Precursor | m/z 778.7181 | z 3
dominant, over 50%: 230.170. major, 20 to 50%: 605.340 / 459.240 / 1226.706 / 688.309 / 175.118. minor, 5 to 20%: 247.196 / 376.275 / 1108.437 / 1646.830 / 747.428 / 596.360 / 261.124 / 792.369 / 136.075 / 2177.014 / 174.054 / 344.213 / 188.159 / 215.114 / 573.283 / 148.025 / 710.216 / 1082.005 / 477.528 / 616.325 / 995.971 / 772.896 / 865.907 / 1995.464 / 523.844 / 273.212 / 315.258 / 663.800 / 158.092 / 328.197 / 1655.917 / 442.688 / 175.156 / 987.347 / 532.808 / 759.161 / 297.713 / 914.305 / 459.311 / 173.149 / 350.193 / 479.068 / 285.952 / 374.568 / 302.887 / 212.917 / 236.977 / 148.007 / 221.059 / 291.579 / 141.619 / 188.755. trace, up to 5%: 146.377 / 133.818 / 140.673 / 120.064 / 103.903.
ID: (tmt)-NDNDSW(diox)DYTK(tmt)PYLGR
ID confidence: 85%
Formula: C97[13C]8H154N24[15N]2O34 | Mass error: -0.2 ppm | Matched intensity: 47% | Bond coverage: 7 of 14 | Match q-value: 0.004 | Taxon: Mus musculus | Neutral mass: 2333.132 Da | Order not fixed by the main ion series: S5-D7, Y8-K10, P11-G14
Interpreted peaks: 136.08: Y immonium | 158.09: y1-NH3 | 175.12: y1 | 215.11: y2-NH3 | 230.17: cleaved tag | 328.20: y3-NH3 | 344.21: b1 | 459.24: b2 | 573.28: b3 | 605.34: y5 | 688.31: b4 | 995.97: y14++ | 1108.44: b7 | 1226.71: y8 | 1646.83: y11

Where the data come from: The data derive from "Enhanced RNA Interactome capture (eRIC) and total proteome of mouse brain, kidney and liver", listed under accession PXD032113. Species sampled: Mus musculus. The sample: strain: C57BL/6J; genotype: wild type. Proteolysis: trypsin. Analysis was carried out on Orbitrap Fusion Lumos.